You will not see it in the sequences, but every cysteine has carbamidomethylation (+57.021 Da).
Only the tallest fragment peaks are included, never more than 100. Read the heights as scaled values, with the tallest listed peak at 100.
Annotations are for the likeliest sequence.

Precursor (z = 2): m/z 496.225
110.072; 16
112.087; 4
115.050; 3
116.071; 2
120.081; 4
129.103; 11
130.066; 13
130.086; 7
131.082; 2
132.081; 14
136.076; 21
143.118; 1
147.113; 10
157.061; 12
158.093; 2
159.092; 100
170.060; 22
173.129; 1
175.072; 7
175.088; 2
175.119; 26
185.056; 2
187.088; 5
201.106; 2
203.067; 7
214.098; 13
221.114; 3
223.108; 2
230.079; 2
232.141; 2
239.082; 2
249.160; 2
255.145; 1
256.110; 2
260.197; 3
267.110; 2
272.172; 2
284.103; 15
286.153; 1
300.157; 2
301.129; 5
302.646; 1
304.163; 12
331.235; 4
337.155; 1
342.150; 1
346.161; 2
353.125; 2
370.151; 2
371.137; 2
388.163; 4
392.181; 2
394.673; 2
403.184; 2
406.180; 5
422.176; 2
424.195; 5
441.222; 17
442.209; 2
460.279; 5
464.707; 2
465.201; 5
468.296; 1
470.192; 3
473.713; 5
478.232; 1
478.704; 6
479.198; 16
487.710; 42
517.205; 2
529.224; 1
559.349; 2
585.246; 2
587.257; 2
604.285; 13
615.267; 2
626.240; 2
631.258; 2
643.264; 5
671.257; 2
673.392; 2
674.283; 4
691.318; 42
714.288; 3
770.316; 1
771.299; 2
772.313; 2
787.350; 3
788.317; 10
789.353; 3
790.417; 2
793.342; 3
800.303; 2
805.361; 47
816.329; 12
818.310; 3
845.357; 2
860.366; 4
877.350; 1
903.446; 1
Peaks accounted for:
ion	m/z
y1	175.12
y2	304.16
y3	441.22
y4	604.29
y4(2+)	302.65
y5	691.32
y5(2+)	346.16
y6	805.36
y6(2+)	403.18
b2	301.13
b3	388.16
y1-17	158.09
y2-18	286.15
y3-17	424.20
y4-17	587.26
y5-18(2+)	337.16
y6-18	787.35
y6-17(2+)	394.67
b2-17	284.10
b3-18	370.15
b3-17	371.14
b5-17	671.26
b6-17	800.30
prec-17(2+)	487.71
internal HE	267.11
internal SYHE	517.21
H immonium	110.07
R-17 immonium	112.09
Y immonium	136.08
W immonium	159.09
Candidate: WNSYHER
Conf.: very high, 99%
Modifications: none | Calculated mass: 990.4308 Da | Intensity explained: 58% | Peptide ends: one end was not made by the enzyme | Stretches of unproven order: none

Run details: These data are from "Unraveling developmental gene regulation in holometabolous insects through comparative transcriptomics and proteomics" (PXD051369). The biological material was derived from Bombyx mori. Conditions of this sample: material: whole animal; time: pupa, day 3 post-pupation; stage: pupa. The protein sample was treated with trypsin for digestion. How were the spectra acquired? On Orbitrap Exploris 480, using HCD.